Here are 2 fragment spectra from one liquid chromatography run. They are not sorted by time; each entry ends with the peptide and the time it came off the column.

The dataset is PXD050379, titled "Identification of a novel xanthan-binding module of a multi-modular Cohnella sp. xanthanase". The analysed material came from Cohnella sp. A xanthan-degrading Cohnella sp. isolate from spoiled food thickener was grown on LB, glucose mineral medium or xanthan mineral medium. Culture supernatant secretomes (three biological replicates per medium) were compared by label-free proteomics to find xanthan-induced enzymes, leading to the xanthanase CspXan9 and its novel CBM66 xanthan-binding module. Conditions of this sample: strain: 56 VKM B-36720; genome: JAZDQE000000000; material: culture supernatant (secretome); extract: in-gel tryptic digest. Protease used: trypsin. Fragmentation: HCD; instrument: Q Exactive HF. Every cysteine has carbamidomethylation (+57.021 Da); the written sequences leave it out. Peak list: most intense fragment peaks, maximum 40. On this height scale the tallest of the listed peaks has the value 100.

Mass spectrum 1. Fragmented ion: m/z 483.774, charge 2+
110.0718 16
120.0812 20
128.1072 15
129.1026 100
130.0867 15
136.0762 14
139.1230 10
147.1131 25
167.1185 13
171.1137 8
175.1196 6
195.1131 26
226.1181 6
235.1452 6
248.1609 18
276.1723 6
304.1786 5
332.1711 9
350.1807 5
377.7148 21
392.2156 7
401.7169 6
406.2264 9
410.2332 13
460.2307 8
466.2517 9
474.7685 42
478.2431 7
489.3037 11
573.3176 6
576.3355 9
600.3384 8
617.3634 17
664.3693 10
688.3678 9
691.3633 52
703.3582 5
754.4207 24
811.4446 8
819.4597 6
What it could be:
* (+42.01)-LGHQLQTK (0.90)
Peak labels:
147.1131,y1
248.1609,y2
489.3037,y4
617.3634,y5
754.4207,y6
377.7148,y6²⁺
811.4446,y7
406.2264,y7²⁺
350.1807,b3
478.2431,b4
129.1026,y1-H2O
130.0867,y1-NH3
600.3384,y5-NH3
195.1131,b2-H2O
332.1711,b3-H2O
460.2307,b4-H2O
573.3176,b5-H2O
401.7169,b7-H2O²⁺
128.1072,a1
474.7685,precursor-H2O²⁺
110.0718,imm. H
RT (min): 28.7

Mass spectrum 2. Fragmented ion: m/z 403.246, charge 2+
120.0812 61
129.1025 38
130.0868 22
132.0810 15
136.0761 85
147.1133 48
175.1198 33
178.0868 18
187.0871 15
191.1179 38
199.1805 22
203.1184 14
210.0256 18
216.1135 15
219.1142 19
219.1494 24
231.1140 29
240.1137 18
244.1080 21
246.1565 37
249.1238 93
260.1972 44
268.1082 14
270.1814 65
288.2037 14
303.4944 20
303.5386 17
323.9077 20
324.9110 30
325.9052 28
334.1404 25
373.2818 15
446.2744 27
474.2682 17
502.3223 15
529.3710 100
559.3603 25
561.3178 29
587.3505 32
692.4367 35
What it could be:
* (+42.01)-AYGVLIK (0.90)
Peak labels:
147.1133,y1
260.1972,y2
373.2818,y3
529.3710,y5
692.4367,y6
334.1404,b3
129.1025,y1-H2O
130.0868,y1-NH3
249.1238,a2
270.1814,internal GVL
136.0761,imm. Y
RT (min): 48.5